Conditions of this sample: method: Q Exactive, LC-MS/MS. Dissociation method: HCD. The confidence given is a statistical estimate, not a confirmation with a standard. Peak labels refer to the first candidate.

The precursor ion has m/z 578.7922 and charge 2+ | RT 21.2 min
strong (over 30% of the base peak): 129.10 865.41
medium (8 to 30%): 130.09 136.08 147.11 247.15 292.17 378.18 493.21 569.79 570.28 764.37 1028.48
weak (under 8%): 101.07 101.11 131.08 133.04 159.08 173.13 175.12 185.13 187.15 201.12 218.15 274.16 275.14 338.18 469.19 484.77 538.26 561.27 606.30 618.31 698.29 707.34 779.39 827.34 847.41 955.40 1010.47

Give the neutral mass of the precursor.
The calculation (m/z − 1.00728) × 2 returns 1155.570 Da.

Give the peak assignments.
147.11 = y1 +K; 218.15 = y2 +A; 378.18 = y3 +C[Carbamidomethyl]; 493.21 = y4 +D; 606.30 = y5 +L; 707.34 = y6 +T; 764.37 = y7 +G; 865.41 = y8 +T; 1028.48 = y9 +Y; 292.17 = b2 +KY; 779.39 = b7; 1010.47 = b9 +C[Carbamidomethyl]A; 129.10 = y1-H2O; 130.09 = y1-NH3; 201.12 = y2-NH3; 847.41 = y8-H2O; 274.16 = b2-H2O; 275.14 = b2-NH3; 101.11 = a1; 569.79 = parent-H2O²⁺; 570.28 = parent-NH3²⁺; 131.08 = internal TG-CO; 159.08 = internal TG; 133.04 = imm(C(cam)); 136.08 = imm(Y)

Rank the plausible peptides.
#1 KYTGTLDC[Carbamidomethyl]AK, probability 99%

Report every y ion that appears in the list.
y1, y2, y3, y4, y5, y6, y7, y8 and y9.